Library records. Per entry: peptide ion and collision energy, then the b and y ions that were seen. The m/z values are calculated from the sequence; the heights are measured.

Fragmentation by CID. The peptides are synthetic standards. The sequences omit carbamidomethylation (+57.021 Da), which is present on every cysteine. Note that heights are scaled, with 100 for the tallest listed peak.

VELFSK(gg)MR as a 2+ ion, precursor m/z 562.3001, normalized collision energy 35
175.119 5 y1+
229.118 68 b2+
306.159 24 y2+
318.168 2 y4++
342.202 37 b3+
391.703 4 y5++
448.245 92 y6++
475.244 2 b7++
489.271 17 b4+
512.766 18 y7++
548.297 34 y3+
576.303 4 b5+
635.329 87 y4+
782.398 95 y5+
818.441 14 b6+
895.482 100 y6+
949.481 11 b7+
1024.524 3 y7+

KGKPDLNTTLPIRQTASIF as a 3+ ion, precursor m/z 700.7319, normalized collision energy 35
279.170 4 y2+
366.202 1 y3+
478.264 2 b9++
516.795 10 y9++
526.298 18 b5+
534.806 23 b10++
573.338 6 y10++
583.332 4 b11++
639.874 93 b12++
717.925 2 b13++
781.954 5 b14++
822.447 2 y7+
832.478 9 b15++
867.997 33 b16++
893.989 4 y16++
911.513 70 b17++
955.521 1 b9+
968.055 100 b18++
986.547 2 y18++
1032.584 22 y9+
1068.605 6 b10+
1145.668 1 y10+

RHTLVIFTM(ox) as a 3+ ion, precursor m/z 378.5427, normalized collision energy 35
166.053 49 y1+
254.653 8 b4++
267.101 19 y2+
294.167 5 b2+
304.187 7 b5++
360.729 29 b6++
414.169 2 y3+
434.264 52 b7++
484.787 100 b8++
508.299 2 b4+
527.253 4 y4+
607.367 8 b5+
626.322 4 y5+
720.452 8 b6+

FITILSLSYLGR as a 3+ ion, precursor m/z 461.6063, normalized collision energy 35
175.119 5 y1+
232.140 5 y2+
261.160 100 b2+
298.164 5 y5++
345.224 16 y3+
354.706 5 y6++
362.207 11 b3+
398.222 5 y7++
454.764 23 y8++
475.292 5 b4+
508.288 9 y4+
511.306 7 y9++
561.830 75 y10++
588.376 7 b5+
595.320 27 y5+
618.372 5 y11++
675.408 2 b6+
795.436 2 y7+
908.520 5 y8+

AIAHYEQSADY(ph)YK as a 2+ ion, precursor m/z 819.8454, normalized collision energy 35
310.176 7 y2+
393.224 12 b4+
407.198 1 b7++
542.205 1 y8++
553.206 28 y3+
556.288 22 b5+
665.261 4 b11++
668.233 13 y4+
685.330 22 b6+
692.266 100 y10++
727.785 89 y11++
739.270 14 y5+
746.793 2 b12++
784.327 10 y12++
813.389 6 b7+
826.302 13 y6+
900.421 7 b8+
954.360 4 y7+
971.458 8 b9+
1083.403 19 y8+
1086.485 30 b10+
1246.466 72 y9+
1329.515 19 b11+
1383.525 9 y10+
1454.562 6 y11+
1492.578 14 b12+

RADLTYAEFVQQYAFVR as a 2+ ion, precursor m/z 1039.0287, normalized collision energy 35
343.172 58 b3+
421.256 6 y3+
456.257 8 b4+
492.293 7 y4+
534.261 4 b9++
557.304 9 b5+
579.309 1 y9++
583.796 4 b10++
643.830 2 y10++
655.356 8 y5+
679.349 2 y11++
711.854 6 b12++
720.367 13 b6+
783.415 11 y6+
791.405 24 b7+
793.386 12 b13++
811.404 3 y13++
828.904 5 b14++
867.946 5 y14++
902.439 6 b15++
911.473 17 y7+
920.447 74 b8+
925.460 6 y15++
951.973 2 b16++
1010.542 22 y8+
1067.516 19 b9+
1157.610 72 y9+
1166.584 28 b10+
1286.653 17 y10+
1294.643 22 b11+
1357.690 22 y11+
1422.701 15 b12+
1520.753 17 y12+
1585.765 11 b13+
1621.801 18 y13+
1656.802 13 b14+
1734.885 100 y14+
1803.870 8 b15+
1849.912 12 y15+
1902.938 23 b16+
1920.949 13 y16+

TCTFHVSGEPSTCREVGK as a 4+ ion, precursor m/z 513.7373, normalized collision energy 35
262.086 6 b2+
303.203 2 y3+
324.134 7 b5++
345.175 2 y9+++
363.133 1 b3+
373.668 4 b6++
374.692 1 y6++
417.184 1 b7++
425.216 1 y7++
436.207 2 y12+++
468.732 2 y8++
469.230 5 y13+++
517.258 4 y9++
540.901 2 b14+++
563.939 10 y15+++
583.915 2 b15+++
597.621 100 y16+++
602.259 2 b11++
610.290 9 y11++
616.938 1 b16+++
635.945 2 b17+++
647.261 8 b5+
650.965 22 y17+++
652.782 2 b12++
653.806 29 y12++
703.341 16 y13++
771.870 4 y14++
875.370 1 b15++

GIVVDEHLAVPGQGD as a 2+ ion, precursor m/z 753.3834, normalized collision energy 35
473.199 88 y5+
572.267 7 y6+
658.354 2 b13++
686.865 3 b14++
724.873 4 y14++
934.499 7 b9+
1033.568 100 b10+

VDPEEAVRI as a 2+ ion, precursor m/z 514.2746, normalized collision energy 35
215.103 3 b2+
288.203 3 y2+
407.227 100 y7++
448.727 9 b8++
458.309 2 y4+
464.740 2 y8++
587.351 2 y5+
740.346 3 b7+
813.446 8 y7+
896.447 1 b8+

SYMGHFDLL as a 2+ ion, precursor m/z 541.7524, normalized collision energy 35
245.186 13 y2+
251.103 23 b2+
382.143 5 b3+
416.705 6 y7++
419.663 4 b7++
476.205 46 b8++
498.236 8 y8++
507.281 4 y4+
576.224 5 b5+
644.340 2 y5+
701.362 25 y6+
723.292 4 b6+
832.402 71 y7+
838.319 27 b7+
951.403 100 b8+

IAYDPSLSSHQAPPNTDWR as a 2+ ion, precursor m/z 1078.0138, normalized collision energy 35
361.198 22 y2+
463.219 1 b4+
560.271 1 b5+
577.273 3 y4+
760.388 2 b7+
788.369 6 y6+
789.881 2 b15++
847.420 100 b8+
885.421 87 y7+
904.422 6 y16++
934.452 2 b9+
956.458 24 y8+
985.953 4 y17++
1021.472 2 y18++
1084.517 2 y9+
1199.569 14 b11+
1221.576 5 y10+
1270.606 56 b12+
1308.608 4 y11+
1367.659 3 b13+
1395.640 7 y12+
1508.724 2 y13+
1578.755 1 b15+
1692.809 2 y15+
1794.829 11 b17+

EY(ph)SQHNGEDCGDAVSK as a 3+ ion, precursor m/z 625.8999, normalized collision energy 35
234.145 28 y2+
333.213 9 y3+
363.118 2 b5++
368.668 21 y7++
373.080 3 b2+
404.250 19 y4+
420.140 2 b6++
426.182 39 y8++
448.650 4 b7++
490.703 13 y9++
513.172 7 b8++
519.277 20 y5+
570.685 33 b9++
576.299 100 y6+
588.170 5 b4+
644.765 21 y12++
650.700 2 b10++
679.211 2 b11++
708.794 5 y13++
725.229 4 b5+
736.329 60 y7+
752.310 43 y14++
772.243 4 b13++
821.777 18 b14++
839.272 1 b6+
851.356 84 y8+
865.293 3 b15++
873.825 3 y15++
980.399 5 y9+
1025.336 2 b8+
1037.420 7 y10+
1140.363 1 b9+
1151.463 2 y11+

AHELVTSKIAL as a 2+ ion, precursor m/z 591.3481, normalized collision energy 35
203.139 6 y2+
209.103 17 b2+
316.223 2 y3+
338.146 20 b3+
422.779 2 y8++
433.740 9 b8++
444.318 5 y4+
451.230 16 b4+
490.282 41 b9++
525.801 100 b10++
531.350 7 y5+
550.298 33 b5+
555.830 8 y10++
632.398 22 y6+
651.346 12 b6+
731.466 16 y7+
738.378 7 b7+
844.550 14 y8+
866.473 14 b8+
973.593 24 y9+
979.557 16 b9+
1050.594 4 b10+

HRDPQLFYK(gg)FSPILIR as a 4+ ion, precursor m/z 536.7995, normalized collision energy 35
175.119 2 y1+
201.147 2 y3++
205.101 3 b3++
288.203 3 y2+
294.167 2 b2+
306.216 20 y5++
317.656 9 b5++
349.732 10 y6++
374.198 12 b6++
401.287 17 y3+
409.194 11 b3+
417.580 1 y9+++
423.266 1 y7++
433.891 18 b9+++
447.733 15 b7++
466.603 2 y10+++
482.914 19 b10+++
504.298 11 y11+++
506.247 52 b4+
511.925 42 b11+++
514.371 10 y4+
529.264 7 b8++
544.335 4 y8++
579.335 6 y13+++
581.970 5 b13+++
611.424 100 y5+
619.665 3 b14+++
625.866 5 y9++
634.306 4 b5+
650.333 27 b9++
657.360 3 b15+++
669.711 1 y15+++
698.456 27 y6+
699.401 15 y10++
723.867 6 b10++
747.390 5 b6+
755.943 2 y11++
767.383 13 b11++
845.524 10 y7+
868.498 2 y13++
894.458 2 b7+
928.994 1 b14++
1057.521 1 b8+